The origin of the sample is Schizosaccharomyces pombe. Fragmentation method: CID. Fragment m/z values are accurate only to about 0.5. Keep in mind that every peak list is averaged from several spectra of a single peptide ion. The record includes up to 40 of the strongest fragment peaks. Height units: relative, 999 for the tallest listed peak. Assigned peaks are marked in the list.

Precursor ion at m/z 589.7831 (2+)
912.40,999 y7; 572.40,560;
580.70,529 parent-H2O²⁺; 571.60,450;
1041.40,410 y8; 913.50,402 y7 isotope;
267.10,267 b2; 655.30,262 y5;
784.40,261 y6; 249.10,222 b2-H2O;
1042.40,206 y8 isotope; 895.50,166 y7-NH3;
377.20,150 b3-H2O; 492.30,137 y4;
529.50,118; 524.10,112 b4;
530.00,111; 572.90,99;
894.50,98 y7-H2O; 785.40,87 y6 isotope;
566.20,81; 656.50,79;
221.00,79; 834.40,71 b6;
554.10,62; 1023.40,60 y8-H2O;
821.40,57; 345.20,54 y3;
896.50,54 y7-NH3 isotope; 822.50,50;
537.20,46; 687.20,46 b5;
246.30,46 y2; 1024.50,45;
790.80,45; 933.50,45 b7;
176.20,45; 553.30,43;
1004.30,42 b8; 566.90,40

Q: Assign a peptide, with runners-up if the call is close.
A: HEQEYFVAR [almost certain]

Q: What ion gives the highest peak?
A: The peak at m/z 912.40 belongs to y7, i.e. the last 7 residues (QEYFVAR), charge 1+.

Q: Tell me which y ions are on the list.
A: y2, y3, y4, y5, y6, y7 and y8.

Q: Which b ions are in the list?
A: b2, b4, b5, b6, b7 and b8.